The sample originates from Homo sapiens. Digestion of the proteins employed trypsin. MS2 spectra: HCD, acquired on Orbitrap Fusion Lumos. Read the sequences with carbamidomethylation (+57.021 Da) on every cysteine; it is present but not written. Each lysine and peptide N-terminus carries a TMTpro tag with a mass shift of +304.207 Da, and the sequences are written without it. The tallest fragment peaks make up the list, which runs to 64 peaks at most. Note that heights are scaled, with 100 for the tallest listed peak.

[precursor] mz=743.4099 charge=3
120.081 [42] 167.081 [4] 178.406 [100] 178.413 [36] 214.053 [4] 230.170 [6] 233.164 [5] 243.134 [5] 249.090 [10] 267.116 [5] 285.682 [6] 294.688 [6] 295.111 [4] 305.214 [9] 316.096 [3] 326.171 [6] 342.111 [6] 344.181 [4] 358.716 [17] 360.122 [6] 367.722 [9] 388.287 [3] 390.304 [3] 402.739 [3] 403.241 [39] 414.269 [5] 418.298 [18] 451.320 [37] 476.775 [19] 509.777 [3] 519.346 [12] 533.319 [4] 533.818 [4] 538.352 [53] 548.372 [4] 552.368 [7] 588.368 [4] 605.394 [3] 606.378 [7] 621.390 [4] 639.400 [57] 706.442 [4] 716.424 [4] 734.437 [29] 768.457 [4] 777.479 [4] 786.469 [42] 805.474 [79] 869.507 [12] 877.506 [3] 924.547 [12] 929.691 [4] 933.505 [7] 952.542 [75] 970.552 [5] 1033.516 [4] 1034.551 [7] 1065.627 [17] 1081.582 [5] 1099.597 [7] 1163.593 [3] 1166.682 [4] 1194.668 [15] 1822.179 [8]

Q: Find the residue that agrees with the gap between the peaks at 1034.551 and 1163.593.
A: The peaks are 129.042 apart, matching glutamate (E) with residue mass 129.043.

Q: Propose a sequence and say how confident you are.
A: LTSQAFIETM[Oxidation]FTSK - near certain

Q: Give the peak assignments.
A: b5 805.474 | b6 952.542 | y3 639.400 | y2 538.352 | y4 786.469 | F immonium 120.081 | y1 451.320 | b4 734.437 | b1 418.298 | b7 1065.627 | b8 1194.668 | b2 519.346 | a6 924.547 | y5-CH4SO 869.507 | TM[Oxidation] internal 249.090 | tag ion 305.214 | y6 1034.551 | y7-CH4SO 1099.597 | b3 606.378 | y5 933.505 | IET-H2O internal 326.171 | y6-CH4SO 970.552 | IE internal 243.134 | M[Oxidation]F-CO internal 267.116 | y4-H2O 768.457 | IET internal 344.181 | M[Oxidation]F internal 295.111 | b3-H2O 588.368 | b4-H2O 716.424 | a5 777.479 | y3-H2O 621.390 | a4 706.442 | a8 1166.682 | y7 1163.593 | a1 390.304

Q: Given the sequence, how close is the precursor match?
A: Theoretical m/z 743.4091; mass error +1.0 ppm.

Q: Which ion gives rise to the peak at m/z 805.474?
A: You are looking at b5 at m/z 805.474, which corresponds to the first 5 residues (LTSQA), charge 1+.